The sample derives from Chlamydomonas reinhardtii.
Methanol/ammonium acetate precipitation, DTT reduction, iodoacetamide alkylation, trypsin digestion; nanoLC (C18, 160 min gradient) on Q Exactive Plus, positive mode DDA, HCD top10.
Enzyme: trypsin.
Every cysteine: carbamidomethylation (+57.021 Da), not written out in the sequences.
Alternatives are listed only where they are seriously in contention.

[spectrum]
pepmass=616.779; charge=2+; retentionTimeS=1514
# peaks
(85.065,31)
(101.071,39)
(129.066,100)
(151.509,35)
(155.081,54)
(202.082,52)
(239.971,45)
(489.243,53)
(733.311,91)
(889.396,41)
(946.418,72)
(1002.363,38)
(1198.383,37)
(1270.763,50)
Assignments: 489.243 (y4), 733.311 (y6), 889.396 (y8), 946.418 (y9), 129.066 (b2), 101.071 (a2), 202.082 (int(SGG))
Peptide: GAASGGVDEENAR
How sure: 90%
Close rivals: none found
Modifications: none; Formula: C47H77N17O22; Calculated mass: 1231.5429 Da; Matched intensity: 61%; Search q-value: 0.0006; From protein: Uncharacterized protein (CHLRE_10g428350v5, A0A2K3D9N2)